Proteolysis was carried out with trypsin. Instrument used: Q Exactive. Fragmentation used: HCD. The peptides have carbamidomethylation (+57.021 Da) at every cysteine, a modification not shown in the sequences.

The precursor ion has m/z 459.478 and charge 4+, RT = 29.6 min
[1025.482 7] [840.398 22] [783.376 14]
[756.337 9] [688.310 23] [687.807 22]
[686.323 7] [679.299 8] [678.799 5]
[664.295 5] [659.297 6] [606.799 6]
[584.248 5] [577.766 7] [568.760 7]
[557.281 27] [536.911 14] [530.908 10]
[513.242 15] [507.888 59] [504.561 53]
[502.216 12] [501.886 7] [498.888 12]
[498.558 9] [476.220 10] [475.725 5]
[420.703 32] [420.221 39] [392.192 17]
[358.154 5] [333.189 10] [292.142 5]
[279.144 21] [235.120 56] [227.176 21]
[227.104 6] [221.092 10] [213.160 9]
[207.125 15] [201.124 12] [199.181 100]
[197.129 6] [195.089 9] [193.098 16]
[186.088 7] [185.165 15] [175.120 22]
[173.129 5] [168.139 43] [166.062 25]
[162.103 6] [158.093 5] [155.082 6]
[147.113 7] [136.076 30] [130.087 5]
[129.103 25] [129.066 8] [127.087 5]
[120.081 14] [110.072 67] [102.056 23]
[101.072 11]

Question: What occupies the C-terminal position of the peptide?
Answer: Arginine (R).

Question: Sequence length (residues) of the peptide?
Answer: It contains 17 residues.

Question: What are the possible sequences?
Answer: LLPHGYEGQGPEHSSAR
Est. probability: 99%

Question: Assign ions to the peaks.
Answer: y1 (175.120), y3 (333.189), y4 (420.221), y5 (557.281), y5^2+ (279.144), y6 (686.323), y7 (783.376), y7^2+ (392.192), y8 (840.398), y8^2+ (420.703), y10 (1025.482), y10^2+ (513.242), y11^2+ (577.766), y12^2+ (659.297), y13^2+ (687.807), y14^2+ (756.337), y14^3+ (504.561), y15^3+ (536.911), b2 (227.176), y1-17 (158.093), y9-18^2+ (475.725), y9-17^2+ (476.220), y11-18^2+ (568.760), y13-18^2+ (678.799), y13-17^2+ (679.299), a2 (199.181), int GP-28 (127.087), int GP (155.082), int GQ (186.088), int GY-28 (193.098), int HG (195.089), int PH-28 (207.125), int GY (221.092), int PE (227.104), int PH (235.120), int PHG (292.142), int HGY (358.154), int PHGYE (584.248), imm. Q (101.072), imm. E (102.056), imm. H (110.072), imm. Y (136.076), y13^2+ M+1 (688.310)

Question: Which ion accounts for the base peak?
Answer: m/z 199.181 is labelled a2, which refers to the first 2 residues (LL), charge 1+, minus CO.

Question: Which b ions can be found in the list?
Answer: b2.

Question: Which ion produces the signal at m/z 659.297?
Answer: The ion observed at m/z 659.297 is y12^2+. It represents the last 12 residues (YEGQGPEHSSAR), charge 2+.

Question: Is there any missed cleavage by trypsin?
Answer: No missed sites.